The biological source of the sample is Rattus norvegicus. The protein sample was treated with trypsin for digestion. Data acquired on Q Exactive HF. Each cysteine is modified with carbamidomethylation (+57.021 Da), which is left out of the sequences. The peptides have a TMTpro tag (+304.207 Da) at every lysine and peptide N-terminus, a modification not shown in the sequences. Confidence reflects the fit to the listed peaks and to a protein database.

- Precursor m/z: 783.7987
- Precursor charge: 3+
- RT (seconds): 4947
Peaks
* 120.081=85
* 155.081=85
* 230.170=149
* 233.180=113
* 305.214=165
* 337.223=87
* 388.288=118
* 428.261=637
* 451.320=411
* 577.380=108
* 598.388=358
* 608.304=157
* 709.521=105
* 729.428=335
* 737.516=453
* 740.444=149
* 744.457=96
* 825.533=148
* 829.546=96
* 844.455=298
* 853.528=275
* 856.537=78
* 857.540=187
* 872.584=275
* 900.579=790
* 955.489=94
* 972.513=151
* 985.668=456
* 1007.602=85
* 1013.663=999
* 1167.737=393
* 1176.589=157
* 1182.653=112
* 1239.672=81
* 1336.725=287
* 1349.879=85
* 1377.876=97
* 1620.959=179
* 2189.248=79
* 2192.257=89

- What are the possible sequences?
  KYLPGPLQDMFK
Est. probability: 0.99

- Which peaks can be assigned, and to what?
  451.320 is y1+; 598.388 is y2+; 729.428 is y3+; 844.455 is y4+; 972.513 is y5+; 1182.653 is y7+; 1239.672 is y8+; 1336.725 is y9+; 737.516 is b1+; 900.579 is b2+; 1013.663 is b3+; 1167.737 is b5+; 1377.876 is b7+; 1620.959 is b9+; 955.489 is y5-NH3+; 709.521 is a1+; 872.584 is a2+; 985.668 is a3+; 1349.879 is a7+; 155.081 is internal-PG; 608.304 is internal-PGPLQD; 120.081 is F immonium; 305.214 is tag ion

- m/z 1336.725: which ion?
  The peak at m/z 1336.725 is y9+: the last 9 residues (PGPLQDMFK), charge 1+.